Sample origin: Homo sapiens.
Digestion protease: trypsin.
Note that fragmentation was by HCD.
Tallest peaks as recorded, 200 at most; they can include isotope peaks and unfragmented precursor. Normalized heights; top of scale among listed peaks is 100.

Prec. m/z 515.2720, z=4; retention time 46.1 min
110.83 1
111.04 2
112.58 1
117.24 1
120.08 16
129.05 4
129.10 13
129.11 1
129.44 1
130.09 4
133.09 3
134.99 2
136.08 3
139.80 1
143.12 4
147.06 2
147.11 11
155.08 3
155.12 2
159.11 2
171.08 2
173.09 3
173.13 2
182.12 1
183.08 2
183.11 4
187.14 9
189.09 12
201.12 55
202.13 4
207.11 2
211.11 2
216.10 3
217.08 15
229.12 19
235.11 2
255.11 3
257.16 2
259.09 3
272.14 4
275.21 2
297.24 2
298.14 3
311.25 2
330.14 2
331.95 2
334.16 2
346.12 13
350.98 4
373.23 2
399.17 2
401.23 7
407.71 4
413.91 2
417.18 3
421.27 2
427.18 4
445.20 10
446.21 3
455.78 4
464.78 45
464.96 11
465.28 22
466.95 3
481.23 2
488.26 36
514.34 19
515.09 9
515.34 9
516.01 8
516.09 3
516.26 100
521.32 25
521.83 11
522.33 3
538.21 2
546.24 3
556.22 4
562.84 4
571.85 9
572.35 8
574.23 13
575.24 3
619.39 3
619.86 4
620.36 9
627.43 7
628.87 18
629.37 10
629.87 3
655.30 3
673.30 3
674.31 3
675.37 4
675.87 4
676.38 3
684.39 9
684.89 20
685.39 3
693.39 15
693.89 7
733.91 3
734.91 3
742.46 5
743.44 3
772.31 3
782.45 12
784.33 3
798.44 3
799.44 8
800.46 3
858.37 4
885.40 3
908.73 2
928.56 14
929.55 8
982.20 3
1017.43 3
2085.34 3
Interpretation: N(deam)LSEEVENTISVDRPVKK, probability 99%
PTMs: deamidation on N1
Formula: C87H148N24O33
Precursor mass error: -2.5 ppm
Intensity explained: 52%
Backbone bonds with an ion: 12 of 17
From protein: Calpain-3 (CAPN3, P20807)
Protein's organism: Homo sapiens
Measured neutral mass: 2057.059 Da
Stretches of unproven order: N1-L2, S3-E5, R14-V16
Assigned peaks:
a2 201.12
y8++ 464.78
y9++ 521.32
y8++ 13C 465.28
y12-NH3++ 684.89
b2 229.12
y11++ 628.87
y12++ 693.39
int SE 217.08
y8 928.56
int SEE 346.12
y1-H2O 129.10
b5 574.23
int SE-CO 189.09
y9++ 13C 521.83
y1 147.11
y11-NH3++ 620.36
y10++ 571.85
y12-H2O++ 684.39
y8 13C 929.55
y10++ 13C 572.35
y5 627.43
y6 742.46
y1-NH3 130.09
b4-H2O 427.18
y8-H2O++ 455.78
int DR 272.14
y11-H2O++ 619.86
y10-H2O++ 562.84
a2 13C 202.13
b5-H2O 556.22
y12-NH3++ 13C 685.39
b9 1017.43
b6 673.30
int NT 216.10
y13-H2O++ 733.91
int EE 259.09
b7-H2O 784.33
y14-H2O++ 798.44
b5 13C 575.24
b6-H2O 655.30
y9++ 13C2 522.33
a5 546.24
b3-H2O 298.14
b2-H2O 211.11
y7++ 421.27
y2 275.21